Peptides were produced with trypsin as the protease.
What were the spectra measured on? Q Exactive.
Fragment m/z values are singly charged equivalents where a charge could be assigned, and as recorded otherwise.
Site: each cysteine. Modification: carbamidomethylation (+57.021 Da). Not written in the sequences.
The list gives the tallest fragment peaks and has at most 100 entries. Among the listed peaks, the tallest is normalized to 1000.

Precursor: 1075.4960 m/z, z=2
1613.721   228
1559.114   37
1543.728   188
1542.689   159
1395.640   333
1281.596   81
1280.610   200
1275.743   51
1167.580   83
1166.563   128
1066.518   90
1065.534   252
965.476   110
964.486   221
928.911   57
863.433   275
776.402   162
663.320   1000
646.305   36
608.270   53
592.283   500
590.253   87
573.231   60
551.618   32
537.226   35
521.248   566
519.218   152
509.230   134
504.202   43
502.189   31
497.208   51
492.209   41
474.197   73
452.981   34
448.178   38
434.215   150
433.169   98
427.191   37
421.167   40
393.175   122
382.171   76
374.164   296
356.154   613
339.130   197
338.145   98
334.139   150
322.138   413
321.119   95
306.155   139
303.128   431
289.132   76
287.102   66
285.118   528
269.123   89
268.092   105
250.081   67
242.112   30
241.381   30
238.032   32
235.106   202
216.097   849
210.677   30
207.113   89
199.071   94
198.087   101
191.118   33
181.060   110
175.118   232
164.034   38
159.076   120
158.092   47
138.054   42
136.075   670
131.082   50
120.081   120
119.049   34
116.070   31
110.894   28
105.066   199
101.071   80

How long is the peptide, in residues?
Residues: 20.

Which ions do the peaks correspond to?
175.118 -> y1; 306.155 -> y2; 434.215 -> y3; 521.248 -> y4; 592.283 -> y5; 663.320 -> y6; 776.402 -> y7; 863.433 -> y8; 964.486 -> y9; 1065.534 -> y10; 1166.563 -> y11; 1280.610 -> y12; 1395.640 -> y13; 1542.689 -> y14; 1613.721 -> y15; 216.097 -> b2; 303.128 -> b3; 374.164 -> b4; 537.226 -> b5; 608.270 -> b6; 158.092 -> y1-NH3; 289.132 -> y2-NH3; 646.305 -> y6-NH3; 198.087 -> b2-H2O; 199.071 -> b2-NH3; 285.118 -> b3-H2O; 356.154 -> b4-H2O; 519.218 -> b5-H2O; 590.253 -> b6-H2O; 509.230 -> a5; 131.082 -> int. SA-CO; 159.076 -> int. SA; 207.113 -> int. AY-CO; 235.106 -> int. AY; 322.138 -> int. SAY; 334.139 -> int. AFD; 382.171 -> int. YAF; 393.175 -> int. SAYA; 448.178 -> int. AFDN; 101.071 -> imm(Q); 120.081 -> imm(F); 136.075 -> imm(Y)

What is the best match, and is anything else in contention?
  SQSAYAFDNTTTSIAASQMR, probability 0.99

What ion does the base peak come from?
The peak at m/z 663.320 is the ion y6, which here means the last 6 residues (AASQMR), charge 1+.

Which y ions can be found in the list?
y1, y2, y3, y4, y5, y6, y7, y8, y9, y10, y11, y12, y13, y14 and y15.

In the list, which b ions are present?
b2, b3, b4, b5 and b6.

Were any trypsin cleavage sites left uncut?
Missed sites: 0.